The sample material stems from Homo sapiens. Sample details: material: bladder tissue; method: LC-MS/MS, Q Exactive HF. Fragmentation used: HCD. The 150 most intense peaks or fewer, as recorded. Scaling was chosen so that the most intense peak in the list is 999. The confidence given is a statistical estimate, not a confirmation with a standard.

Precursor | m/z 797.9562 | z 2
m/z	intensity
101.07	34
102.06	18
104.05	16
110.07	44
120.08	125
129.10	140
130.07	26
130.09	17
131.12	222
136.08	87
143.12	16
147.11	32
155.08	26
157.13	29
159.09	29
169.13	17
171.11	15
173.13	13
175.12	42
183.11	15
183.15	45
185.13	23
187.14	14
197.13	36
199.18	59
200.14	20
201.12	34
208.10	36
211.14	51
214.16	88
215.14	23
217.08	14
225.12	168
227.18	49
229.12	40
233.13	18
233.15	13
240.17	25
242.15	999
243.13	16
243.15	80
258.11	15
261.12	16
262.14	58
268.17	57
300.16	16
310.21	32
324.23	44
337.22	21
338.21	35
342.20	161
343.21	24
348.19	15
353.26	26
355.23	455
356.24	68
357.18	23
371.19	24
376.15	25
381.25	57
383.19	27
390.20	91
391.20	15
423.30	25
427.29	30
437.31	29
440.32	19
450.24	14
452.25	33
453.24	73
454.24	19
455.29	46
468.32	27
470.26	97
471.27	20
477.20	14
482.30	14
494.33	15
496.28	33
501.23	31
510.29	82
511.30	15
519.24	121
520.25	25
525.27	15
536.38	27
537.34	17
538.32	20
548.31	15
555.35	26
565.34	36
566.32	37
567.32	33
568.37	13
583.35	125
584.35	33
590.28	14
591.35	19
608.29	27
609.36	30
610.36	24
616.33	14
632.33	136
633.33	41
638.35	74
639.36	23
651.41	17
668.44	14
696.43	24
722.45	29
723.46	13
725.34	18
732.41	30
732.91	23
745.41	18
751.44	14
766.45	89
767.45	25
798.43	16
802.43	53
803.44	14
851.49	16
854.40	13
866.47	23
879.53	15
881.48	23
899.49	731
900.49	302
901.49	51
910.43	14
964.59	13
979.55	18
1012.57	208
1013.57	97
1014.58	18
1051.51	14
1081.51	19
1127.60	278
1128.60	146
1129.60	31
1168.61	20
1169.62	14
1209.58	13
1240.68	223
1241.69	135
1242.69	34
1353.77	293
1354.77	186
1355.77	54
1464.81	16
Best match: IQLLDLPGIIEGAKD
Estimated probability: 99%
Modified residues: none
Formula: C72H123N17O23
Calculated mass: 1593.8978 Da
Error: +0.0 ppm
Bond coverage: 11 of 14
Source protein: Developmentally-regulated GTP-binding protein 1 (DRG1, Q9Y295)
Position in protein: 113-127
Species: Homo sapiens
Fragment assignments: imm Q at 101.07 | imm E at 102.06 | GI-CO internal at 143.12 | PG internal at 155.08 | GI internal at 171.11 | LP-CO internal at 183.15 | LL-CO internal at 199.18 | AK internal at 200.14 | LD-CO internal at 201.12 | LP internal at 211.14 | a2 at 214.16 | IE-CO internal at 215.14 | b2-NH3 at 225.12 | LL internal at 227.18 | LD internal at 229.12 | b2 at 242.15 | IE internal at 243.13 | b2 isotope at 243.15 | EGA internal at 258.11 | y2 at 262.14 | LPG internal at 268.17 | IEG internal at 300.16 | b3-H2O at 337.22 | b3-NH3 at 338.21 | LLD internal at 342.20 | LLD internal isotope at 343.21 | b3 at 355.23 | b3 isotope at 356.24 | IEGA internal at 371.19 | LPGI internal at 381.25 | DLPG internal at 383.19 | y4 at 390.20 | y4 isotope at 391.20 | a4 at 440.32 | LLDL internal at 455.29 | b4 at 468.32 | QLLD internal at 470.26 | QLLD internal isotope at 471.27 | y5-H2O at 501.23 | PGIIE internal at 510.29 | PGIIE internal isotope at 511.30 | y5 at 519.24 | y5 isotope at 520.25 | a5 at 555.35 | b5-H2O at 565.34 | b5-NH3 at 566.32 | PGIIEG internal at 567.32 | b5 at 583.35 | b5 isotope at 584.35 | y6 at 632.33 | y6 isotope at 633.33 | a6 at 668.44 | b6 at 696.43 | y14-H2O^2+ at 732.41 | y14-H2O^2+ isotope at 732.91 | y7 at 745.41 | y8 at 802.43 | y8 isotope at 803.44 | y9-H2O at 881.48 | y9 at 899.49 | y9 isotope at 900.49 | y9 2nd isotope at 901.49 | y10 at 1012.57 | y10 isotope at 1013.57 | y10 2nd isotope at 1014.58 | y11 at 1127.60 | y11 isotope at 1128.60 | y11 2nd isotope at 1129.60 | y12 at 1240.68 | y12 isotope at 1241.69 | y12 2nd isotope at 1242.69 | y13 at 1353.77 | y13 isotope at 1354.77 | y13 2nd isotope at 1355.77 | y14-NH3 at 1464.81